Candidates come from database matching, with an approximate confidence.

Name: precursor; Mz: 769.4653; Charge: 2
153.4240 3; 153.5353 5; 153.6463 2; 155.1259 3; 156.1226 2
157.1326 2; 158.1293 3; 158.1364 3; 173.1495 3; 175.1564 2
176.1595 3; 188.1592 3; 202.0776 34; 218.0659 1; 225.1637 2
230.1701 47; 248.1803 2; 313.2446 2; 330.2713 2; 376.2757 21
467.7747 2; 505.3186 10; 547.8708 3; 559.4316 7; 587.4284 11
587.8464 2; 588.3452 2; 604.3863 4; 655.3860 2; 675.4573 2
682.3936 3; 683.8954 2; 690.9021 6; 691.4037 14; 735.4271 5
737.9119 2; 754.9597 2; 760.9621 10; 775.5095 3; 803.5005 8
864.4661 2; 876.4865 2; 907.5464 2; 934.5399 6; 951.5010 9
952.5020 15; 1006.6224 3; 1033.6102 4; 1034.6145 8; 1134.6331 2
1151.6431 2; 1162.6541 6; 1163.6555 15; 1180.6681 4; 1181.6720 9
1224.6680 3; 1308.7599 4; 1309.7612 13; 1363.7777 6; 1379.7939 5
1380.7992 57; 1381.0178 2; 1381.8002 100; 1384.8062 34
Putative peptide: [TMT6plex]-K[TMT6plex]SEMVEK[TMT6plex] [99%]
Mass error: +0.4 ppm
Intensity explained: 26%
Backbone bonds with an ion: 6 of 6
Precursor neutral mass: 1536.916 Da
Fragment annotation:
230.1701 → whole tag
376.2757 → y1+
587.4284 → b1+
505.3186 → y2+
951.5010 → y6+
803.5005 → b3+
559.4316 → a1+
1162.6541 → b6+
934.5399 → b4+
735.4271 → y4+
1033.6102 → b5+
604.3863 → y3+
775.5095 → a3+
864.4661 → y5+
467.7747 → b4++

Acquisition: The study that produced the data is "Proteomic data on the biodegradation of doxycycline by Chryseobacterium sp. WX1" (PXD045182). The material is from Chryseobacterium sp. P567. Sample details: strain: WX1; material: cells; time: 24 h; medium: doxycycline degradation medium. Proteins were proteolysed with trypsin. Acquisition details: instrument Orbitrap Exploris 480, fragmentation HCD.